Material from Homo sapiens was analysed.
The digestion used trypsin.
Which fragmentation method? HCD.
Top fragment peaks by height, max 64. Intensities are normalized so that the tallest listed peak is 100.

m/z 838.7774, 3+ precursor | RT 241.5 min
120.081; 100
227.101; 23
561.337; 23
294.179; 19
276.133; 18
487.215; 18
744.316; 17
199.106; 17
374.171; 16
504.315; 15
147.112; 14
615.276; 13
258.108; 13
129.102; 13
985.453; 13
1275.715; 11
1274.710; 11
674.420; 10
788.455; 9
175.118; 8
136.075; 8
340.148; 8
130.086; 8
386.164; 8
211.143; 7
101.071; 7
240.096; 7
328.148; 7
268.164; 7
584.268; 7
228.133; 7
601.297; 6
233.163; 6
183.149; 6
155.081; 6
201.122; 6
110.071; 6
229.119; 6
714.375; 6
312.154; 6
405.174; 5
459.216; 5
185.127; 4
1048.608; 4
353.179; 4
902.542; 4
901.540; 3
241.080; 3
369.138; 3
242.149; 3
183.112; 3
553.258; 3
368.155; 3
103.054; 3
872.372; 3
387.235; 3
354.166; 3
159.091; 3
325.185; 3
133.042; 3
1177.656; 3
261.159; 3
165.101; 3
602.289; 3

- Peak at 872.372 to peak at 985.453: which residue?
  They sit 113.081 apart, and that matches leucine or isoleucine (L/I) (residue mass 113.084).

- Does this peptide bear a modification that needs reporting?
  Yes, the peptide is modified: cyclisation to pyroglutamate on the N-terminus.

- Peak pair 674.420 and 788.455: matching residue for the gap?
  Observed 114.035, residue mass 114.043, matched to asparagine (N).

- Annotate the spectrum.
  y1+ = 147.112, y2+ = 294.179, y4+ = 504.315, y5+ = 561.337, y6+ = 674.420, y7+ = 788.455, y8+ = 901.540, y9+ = 1048.608, y10+ = 1177.656, y11+ = 1274.710, b3+ = 340.148, b4+ = 487.215, b5+ = 615.276, b6+ = 744.316, b7+ = 872.372, b8+ = 985.453, y1-H2O+ = 129.102, y1-NH3+ = 130.086, a3+ = 312.154, internal-GP = 155.081, internal-IP-CO = 183.149, internal-LA = 185.127, internal-PE-CO = 199.106, internal-DI-CO = 201.122, internal-IP = 211.143, internal-PE = 227.101, internal-LN = 228.133, internal-DI = 229.119, internal-IF-CO = 233.163, internal-QE-H2O = 240.096, internal-QL = 242.149, internal-QE = 258.108, internal-IF = 261.159, internal-IGP = 268.164, internal-FQ = 276.133, internal-QEQ-H2O = 368.155, internal-PEF = 374.171, internal-QEQ = 386.164, internal-FQE = 405.174, internal-PEFLN = 601.297, internal-PEFLNI = 714.375, Imm-Q = 101.071, Imm-F = 120.081, y8+ iso1 = 902.542, y11+ iso1 = 1275.715

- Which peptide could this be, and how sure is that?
  [Gln->pyro-Glu]-QDIFQEQLAAIPEFLNIGPLFK (0.99)

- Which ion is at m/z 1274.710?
  m/z 1274.710, ion y11+, the last 11 residues (PEFLNIGPLFK), charge 1+.

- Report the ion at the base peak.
  The peak at m/z 120.081 is assigned to Imm-F, which represents the immonium ion of phenylalanine.